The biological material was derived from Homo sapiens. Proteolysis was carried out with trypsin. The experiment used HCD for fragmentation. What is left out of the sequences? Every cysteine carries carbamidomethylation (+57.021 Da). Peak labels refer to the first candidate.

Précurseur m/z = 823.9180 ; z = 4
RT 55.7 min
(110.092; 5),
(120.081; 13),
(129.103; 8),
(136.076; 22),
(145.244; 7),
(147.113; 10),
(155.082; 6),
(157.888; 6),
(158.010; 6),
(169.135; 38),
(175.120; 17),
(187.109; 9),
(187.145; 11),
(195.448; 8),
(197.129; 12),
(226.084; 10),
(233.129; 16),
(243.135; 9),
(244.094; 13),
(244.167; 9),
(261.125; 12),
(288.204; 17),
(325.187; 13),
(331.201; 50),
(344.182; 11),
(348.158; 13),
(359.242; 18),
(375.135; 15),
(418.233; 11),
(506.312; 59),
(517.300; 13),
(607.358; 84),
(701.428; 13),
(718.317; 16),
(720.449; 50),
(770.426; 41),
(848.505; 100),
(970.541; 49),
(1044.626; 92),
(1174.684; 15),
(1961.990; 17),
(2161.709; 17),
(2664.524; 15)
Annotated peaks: y1 175.12 | y2 288.20 | y3 359.24 | y4 506.31 | y5 607.36 | y6 720.45 | y7 848.51 | y9 1044.63 | int PV-CO 169.14 | int PV 197.13 | int NE-H2O 226.08 | int IE 243.14 | int NE 244.09 | int PVQ 325.19 | int TIE 344.18 | int EMN 375.14 | immonium F 120.08
Plausible peptides:
#1 LSQTSNVDKEEEAVTIEMNEPVQLTFALR with an M+1 precursor	90%
Modified residues: none; Monoisotopic mass: 3290.6340 Da; Protein's organism: Homo sapiens; Stretches of unproven order: L1-E20, P21-V22